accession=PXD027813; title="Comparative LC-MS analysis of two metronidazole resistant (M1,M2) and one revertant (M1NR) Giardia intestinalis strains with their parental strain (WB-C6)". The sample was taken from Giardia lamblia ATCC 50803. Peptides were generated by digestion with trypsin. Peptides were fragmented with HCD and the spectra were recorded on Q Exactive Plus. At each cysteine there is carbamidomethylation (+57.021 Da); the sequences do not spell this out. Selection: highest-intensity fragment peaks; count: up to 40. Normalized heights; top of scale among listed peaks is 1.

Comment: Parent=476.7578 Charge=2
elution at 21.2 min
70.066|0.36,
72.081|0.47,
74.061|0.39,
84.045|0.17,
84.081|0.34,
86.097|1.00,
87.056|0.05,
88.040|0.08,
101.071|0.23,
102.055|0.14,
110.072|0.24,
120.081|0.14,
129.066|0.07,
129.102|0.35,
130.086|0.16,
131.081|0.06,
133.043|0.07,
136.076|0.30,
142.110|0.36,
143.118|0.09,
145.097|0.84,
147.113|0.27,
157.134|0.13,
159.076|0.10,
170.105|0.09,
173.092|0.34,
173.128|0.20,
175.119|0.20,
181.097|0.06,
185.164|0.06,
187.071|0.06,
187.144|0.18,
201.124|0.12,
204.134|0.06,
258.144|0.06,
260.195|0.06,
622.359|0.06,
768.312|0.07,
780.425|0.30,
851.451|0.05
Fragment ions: 74.061 a1, 84.045 immonium Q-NH3, 84.081 immonium K-NH3, 86.097 immonium L/I, 101.071 immonium Q, 129.066 internal AG, 129.102 y1-H2O, 130.086 y1-NH3, 131.081 internal GT-CO, 136.076 immonium Y, 145.097 a2, 147.113 y1, 159.076 internal GT, 173.092 b2, 260.195 y2, 622.359 y5, 780.425 y7, 851.451 y8
Rank 1: TAGTYQAIK 0.99
Chemical formula: C42H69N11O14; Mass error: -1.6 ppm; Bond coverage: 5 of 8; Protein match: Ankyrin repeat protein 1 (GL50803_0016532, A0A644FAC6); Position in protein: 533-541; Taxon: Giardia intestinalis; Measured neutral mass: 951.501 Da; Order taken from the database: G3-T4, Y5-A7